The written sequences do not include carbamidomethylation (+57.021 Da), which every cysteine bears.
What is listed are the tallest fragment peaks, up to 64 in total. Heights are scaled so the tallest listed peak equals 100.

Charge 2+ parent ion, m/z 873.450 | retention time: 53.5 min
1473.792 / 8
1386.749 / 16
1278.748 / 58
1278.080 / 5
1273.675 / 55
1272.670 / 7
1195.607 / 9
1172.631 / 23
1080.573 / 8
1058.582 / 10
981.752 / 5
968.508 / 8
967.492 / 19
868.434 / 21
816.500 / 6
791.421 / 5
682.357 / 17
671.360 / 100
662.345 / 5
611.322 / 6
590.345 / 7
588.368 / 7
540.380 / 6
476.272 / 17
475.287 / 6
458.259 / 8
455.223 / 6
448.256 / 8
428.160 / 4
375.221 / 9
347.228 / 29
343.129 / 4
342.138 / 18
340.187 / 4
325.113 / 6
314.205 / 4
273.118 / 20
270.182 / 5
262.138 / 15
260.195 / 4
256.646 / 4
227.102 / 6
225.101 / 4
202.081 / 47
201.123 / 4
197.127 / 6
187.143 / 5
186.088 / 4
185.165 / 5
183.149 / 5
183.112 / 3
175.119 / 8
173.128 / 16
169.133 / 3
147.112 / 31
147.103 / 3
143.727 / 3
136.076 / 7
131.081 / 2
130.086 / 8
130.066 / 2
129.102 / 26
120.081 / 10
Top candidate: SNASLTNNQ[Deamidated]NLIQSLK
Estimated confidence: very low
Other candidates: SNASLTNNQN[Deamidated]LIQSLK - very low; SNASLTNN[Deamidated]QNLIQSLK - very low
Species: Homo sapiens
Labelled peaks for the first candidate:
1473.792 / 8 <y13>
1386.749 / 16 <y12>
1278.748 / 58 <n/a>
1278.080 / 5 <n/a>
1273.675 / 55 <y11>
1272.670 / 7 <n/a>
1195.607 / 9 <n/a>
1172.631 / 23 <y10>
1080.573 / 8 <n/a>
1058.582 / 10 <y9>
981.752 / 5 <n/a>
968.508 / 8 <n/a>
967.492 / 19 <n/a>
868.434 / 21 <n/a>
816.500 / 6 <n/a>
791.421 / 5 <n/a>
682.357 / 17 <n/a>
671.360 / 100 <n/a>
662.345 / 5 <n/a>
611.322 / 6 <n/a>
590.345 / 7 <n/a>
588.368 / 7 <y5>
540.380 / 6 <n/a>
476.272 / 17 <n/a>
475.287 / 6 <y4>
458.259 / 8 <y4-NH3>
455.223 / 6 <b5-H2O>
448.256 / 8 <n/a>
428.160 / 4 <n/a>
375.221 / 9 <n/a>
347.228 / 29 <y3>
343.129 / 4 <b4-NH3>
342.138 / 18 <b4-H2O>
340.187 / 4 <n/a>
325.113 / 6 <n/a>
314.205 / 4 <n/a>
273.118 / 20 <b3>
270.182 / 5 <n/a>
262.138 / 15 <n/a>
260.195 / 4 <y2>
256.646 / 4 <n/a>
227.102 / 6 <n/a>
225.101 / 4 <n/a>
202.081 / 47 <b2>
201.123 / 4 <n/a>
197.127 / 6 <n/a>
187.143 / 5 <n/a>
186.088 / 4 <n/a>
185.165 / 5 <n/a>
183.149 / 5 <n/a>
183.112 / 3 <n/a>
175.119 / 8 <n/a>
173.128 / 16 <n/a>
169.133 / 3 <n/a>
147.112 / 31 <y1>
147.103 / 3 <n/a>
143.727 / 3 <n/a>
136.076 / 7 <n/a>
131.081 / 2 <n/a>
130.086 / 8 <y1-NH3>
130.066 / 2 <n/a>
129.102 / 26 <y1-H2O>
120.081 / 10 <n/a>

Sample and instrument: The analysed material came from Homo sapiens. The sample: run type: fraction series; strain: HEK293; material: cells; dose: 1 mg peptide; fraction: 06. The protease used was trypsin. Fragmentation method: HCD.